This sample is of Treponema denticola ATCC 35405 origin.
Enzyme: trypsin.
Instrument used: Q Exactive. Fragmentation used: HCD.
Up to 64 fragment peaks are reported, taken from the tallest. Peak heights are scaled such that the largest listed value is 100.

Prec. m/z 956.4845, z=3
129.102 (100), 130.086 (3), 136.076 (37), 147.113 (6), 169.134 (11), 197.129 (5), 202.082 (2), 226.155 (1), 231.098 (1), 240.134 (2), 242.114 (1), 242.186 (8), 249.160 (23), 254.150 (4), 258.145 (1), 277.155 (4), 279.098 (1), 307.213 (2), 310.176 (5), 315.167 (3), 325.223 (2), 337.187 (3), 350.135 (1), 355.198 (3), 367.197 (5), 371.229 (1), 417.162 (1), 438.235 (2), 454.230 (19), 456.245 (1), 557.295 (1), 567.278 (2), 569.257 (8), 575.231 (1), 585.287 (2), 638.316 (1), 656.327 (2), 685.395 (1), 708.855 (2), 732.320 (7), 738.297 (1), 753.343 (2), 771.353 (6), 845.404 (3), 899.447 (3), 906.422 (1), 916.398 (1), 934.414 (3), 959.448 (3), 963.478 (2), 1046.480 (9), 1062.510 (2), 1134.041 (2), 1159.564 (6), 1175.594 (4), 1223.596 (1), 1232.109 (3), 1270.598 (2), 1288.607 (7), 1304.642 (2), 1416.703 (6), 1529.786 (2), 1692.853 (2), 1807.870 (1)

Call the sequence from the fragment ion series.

The neutral mass calculated from the precursor m/z 956.4845 and charge 3+ is 2866.432 Da.

Reading from the C-terminal end, the y series starts at water plus a proton (19.018):
y1 147.113: +128.095 = K
y2 310.176: +163.063 = Y
y3 367.197: +57.021 = G
y4 454.230: +87.033 = S
y5 569.257: +115.027 = D
y6 732.320: +163.063 = Y
y7 845.404: +113.084 = L/I
y8 959.448: +114.044 = N
y9 1046.480: +87.032 = S
y10 1159.564: +113.084 = L/I
y11 1288.607: +129.043 = E
y12 1416.703: +128.096 = K
y13 1529.786: +113.083 = L/I
y14 1692.853: +163.067 = Y
y15 1807.870: +115.017 = D
Gap from the last y ion to MH+: 1059.57 = an unassigned stretch

We read the b series from the N-terminus, starting from a proton (1.007):
b2 277.155: +276.148 = possibly L/I + Y (order not shown)
b? 1175.594: +898.439 = an unassigned stretch

Across the two ladders, b 277.155 to the complement of y 1807.870: 783.42 = an unassigned stretch

Partial sequence: <gap 276.148><gap 783.42>DYLKELSNLYDSGYK. L = Leu or Ile.

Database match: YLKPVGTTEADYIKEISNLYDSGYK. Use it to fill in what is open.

YL weighs 276.147, for the gap of 276.148.
KPVGTTEA weighs 783.413, for the gap of 783.42.
Total: 2866.428 Da calculated, 2866.432 Da from the precursor.

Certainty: 0.99
Annotated peaks: y1 147.113; y2 310.176; y3 367.197; y4 454.230; y5 569.257; y6 732.320; y7 845.404; y8 959.448; y9 1046.480; y10 1159.564; y11 1288.607; y12 1416.703; y12++ 708.855; y13 1529.786; y14 1692.853; y15 1807.870; y20++ 1134.041; y22++ 1232.109; b2 277.155; b11 1175.594; y1-H2O 129.102; y1-NH3 130.086; y11-H2O 1270.598; y22-NH3++ 1223.596; a2 249.160; internal-PV-CO 169.134; internal-PV 197.129; internal-SN 202.082; internal-KP 226.155; internal-TE 231.098; internal-KE-H2O 240.134; internal-LK 242.186; internal-PVG 254.150; internal-KE 258.145; internal-DY 279.098; internal-ISN 315.167; internal-KPV 325.223; internal-ADY 350.135; internal-PVGT 355.198; internal-IKE 371.229; internal-TEAD 417.162; internal-PVGTT 456.245; internal-PVGTTE 585.287; Y immonium 136.076